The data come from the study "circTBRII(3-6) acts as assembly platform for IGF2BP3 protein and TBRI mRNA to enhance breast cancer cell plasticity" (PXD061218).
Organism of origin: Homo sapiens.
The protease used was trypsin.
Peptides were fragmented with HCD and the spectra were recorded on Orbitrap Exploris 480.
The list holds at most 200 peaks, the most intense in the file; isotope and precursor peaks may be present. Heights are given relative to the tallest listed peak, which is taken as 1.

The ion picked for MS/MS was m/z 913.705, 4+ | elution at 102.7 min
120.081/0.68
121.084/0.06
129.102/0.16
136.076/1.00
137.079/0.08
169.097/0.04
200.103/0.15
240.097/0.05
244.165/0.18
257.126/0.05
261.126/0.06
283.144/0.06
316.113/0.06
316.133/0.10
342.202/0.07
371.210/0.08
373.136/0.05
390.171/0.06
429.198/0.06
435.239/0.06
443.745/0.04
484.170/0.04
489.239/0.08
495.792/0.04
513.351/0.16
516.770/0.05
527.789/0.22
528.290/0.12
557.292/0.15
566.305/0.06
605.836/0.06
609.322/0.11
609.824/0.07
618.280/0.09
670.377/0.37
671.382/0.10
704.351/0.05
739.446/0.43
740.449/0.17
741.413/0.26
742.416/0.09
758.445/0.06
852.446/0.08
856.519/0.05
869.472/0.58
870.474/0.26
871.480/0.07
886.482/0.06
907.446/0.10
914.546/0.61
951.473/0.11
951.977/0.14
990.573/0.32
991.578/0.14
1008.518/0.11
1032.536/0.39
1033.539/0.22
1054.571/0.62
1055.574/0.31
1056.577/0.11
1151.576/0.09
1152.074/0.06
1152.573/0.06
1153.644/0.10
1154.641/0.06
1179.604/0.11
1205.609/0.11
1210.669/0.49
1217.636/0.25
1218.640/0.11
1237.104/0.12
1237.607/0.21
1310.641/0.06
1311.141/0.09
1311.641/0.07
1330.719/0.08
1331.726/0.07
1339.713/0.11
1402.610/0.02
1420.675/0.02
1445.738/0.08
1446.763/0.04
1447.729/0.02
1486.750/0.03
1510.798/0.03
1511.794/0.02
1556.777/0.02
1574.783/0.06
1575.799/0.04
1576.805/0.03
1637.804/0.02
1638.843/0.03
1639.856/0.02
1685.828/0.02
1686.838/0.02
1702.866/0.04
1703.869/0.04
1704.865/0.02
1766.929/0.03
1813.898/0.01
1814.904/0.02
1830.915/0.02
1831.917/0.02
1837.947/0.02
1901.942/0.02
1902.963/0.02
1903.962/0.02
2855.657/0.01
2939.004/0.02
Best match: KLDEALAQYFGNGTELAQQEDIYPAM[Oxidation]PEPIRK
Posterior probability: 0.99
Other contenders: none in contention
Modifications: oxidation on M26
Elemental formula: C162H251N41O53S
Cleavages seen: 18 of 31
Protein match: DNA topoisomerase 3-alpha (TOP3A, Q13472)
Location: 626-657
Species: Homo sapiens
Observed mass: 3650.791 Da
Order taken from the database: K1-A5, G11-N12, T14-L16, P24-A25, P27-E28, P29-K32
Ion assignments: 513.35: y4 | 739.45: y6 | 886.48: y7 | 443.75: y7++ | 1054.57: y9 | 527.79: y9++ | 1217.64: y10 | 609.32: y10++ | 1330.72: y11 | 1445.74: y12 | 1574.78: y13 | 1830.92: y15 | 1901.94: y16 | 951.47: y16++ | 1151.58: y20++ | 1237.10: y22++ | 1310.64: y23++ | 557.29: b5 | 670.38: b6 | 741.41: b7 | 371.21: b7++ | 869.47: b8 | 435.24: b8++ | 1032.54: b9 | 516.77: b9++ | 1179.60: b10 | 704.35: b13++ | 129.10: y1-H2O | 990.57: y9-CH4SO | 495.79: y9-CH4SO++ | 1153.64: y10-CH4SO | 1510.80: y13-CH4SO | 1556.78: y13-H2O | 1638.84: y14-CH4SO | 1685.83: y14-NH3 | 907.45: y15-NH3++ | 1837.95: y16-CH4SO | 852.45: b8-NH3 | 169.10: int PA | 200.10: int AQ | 257.13: int QQ | 316.11: int DEA | 316.13: int PAM[Oxidation] | 373.14: int QED | 429.20: int LDEA | 120.08: immonium F | 136.08: immonium Y | 121.08: immonium F 13C | 137.08: immonium Y 13C | 528.29: y9++ 13C | 609.82: y10++ 13C | 671.38: b6 13C | 740.45: y6 13C | 742.42: b7 13C | 870.47: b8 13C | 871.48: b8 13C2 | 951.98: y16++ 13C | 991.58: y9-CH4SO 13C | 1033.54: b9 13C | 1055.57: y9 13C | 1056.58: y9 13C2 | 1152.07: y20++ 13C | 1152.57: y20++ 13C2 | 1154.64: y10-CH4SO 13C | 1218.64: y10 13C | 1237.61: y22++ 13C | 1311.14: y23++ 13C | 1311.64: y23++ 13C2 | 1331.73: y11 13C | 1511.79: y13-CH4SO 13C | 1575.80: y13 13C | 1576.81: y13 13C2 | 1639.86: y14-CH4SO 13C | 1686.84: y14-NH3 13C | 1831.92: y15 13C